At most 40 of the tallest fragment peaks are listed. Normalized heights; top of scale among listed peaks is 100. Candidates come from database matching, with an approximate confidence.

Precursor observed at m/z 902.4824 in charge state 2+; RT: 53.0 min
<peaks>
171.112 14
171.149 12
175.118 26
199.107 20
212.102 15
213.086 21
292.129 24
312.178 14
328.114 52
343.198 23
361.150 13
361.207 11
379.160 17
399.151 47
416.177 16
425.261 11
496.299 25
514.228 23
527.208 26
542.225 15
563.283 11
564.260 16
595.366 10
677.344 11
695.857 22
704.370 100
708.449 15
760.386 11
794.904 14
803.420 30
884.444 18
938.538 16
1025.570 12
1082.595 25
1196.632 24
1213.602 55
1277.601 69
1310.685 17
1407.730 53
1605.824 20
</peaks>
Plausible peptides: {"VVPTPNNGSTELVALHR": "99%"}
Modifications: none
Precursor mass error: -7.6 ppm
Matched intensity: 51%
Bond coverage: 13 of 16
Species: Homo sapiens
Order taken from the database: P3-T4, T10-E11
Interpreted peaks:
175.118: y1
312.178: y2
425.261: y3
496.299: y4
595.366: y5
708.449: y6
938.538: y8
1025.570: y9
1082.595: y10
1196.632: y11
1310.685: y12
1407.730: y13
704.370: y13^2+
1605.824: y15
803.420: y15^2+
695.857: y13-17^2+
794.904: y15-17^2+
171.149: a2
171.112: int(VA)
199.107: int(PT)
212.102: int(PN)

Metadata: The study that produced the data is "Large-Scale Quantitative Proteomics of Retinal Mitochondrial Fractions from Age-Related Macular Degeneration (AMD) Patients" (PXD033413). This sample is of Homo sapiens origin. Conditions of this sample: material: retinal pigment epithelium, organelle-enriched fraction; clinical group: early AMD (Minnesota Grading System stage 2). Proteolytic enzyme: trypsin. Acquired on Orbitrap Fusion Lumos.